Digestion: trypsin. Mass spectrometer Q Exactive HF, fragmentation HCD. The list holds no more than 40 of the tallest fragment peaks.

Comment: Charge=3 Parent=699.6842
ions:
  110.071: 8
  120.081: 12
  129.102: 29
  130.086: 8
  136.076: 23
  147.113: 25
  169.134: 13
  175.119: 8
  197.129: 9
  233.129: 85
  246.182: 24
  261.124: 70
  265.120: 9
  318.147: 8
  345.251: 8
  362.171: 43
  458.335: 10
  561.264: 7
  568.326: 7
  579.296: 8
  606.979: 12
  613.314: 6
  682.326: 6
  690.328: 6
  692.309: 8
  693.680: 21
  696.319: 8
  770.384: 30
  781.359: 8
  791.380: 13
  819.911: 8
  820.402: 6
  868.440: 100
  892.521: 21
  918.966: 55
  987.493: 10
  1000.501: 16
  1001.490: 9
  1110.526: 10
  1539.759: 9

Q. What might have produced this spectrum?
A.
1. PYTPVSSDDDKGYVDLVVK, probability 0.99

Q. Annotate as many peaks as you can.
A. 129.10 is y1-H2O, 130.09 is y1-NH3, 136.08 is immonium Y, 147.11 is y1, 169.13 is internal-PV-CO, 197.13 is internal-PV, 233.13 is a2, 246.18 is y2, 261.12 is b2, 265.12 is internal-YT, 345.25 is y3, 362.17 is b3, 458.34 is y4, 568.33 is y10^2, 579.30 is y16^3, 693.68 is p-H2O^3, 770.38 is y14^2, 819.91 is y15^2, 868.44 is y16^2, 892.52 is y8, 918.97 is y17^2, 1000.50 is y18^2, 1539.76 is y14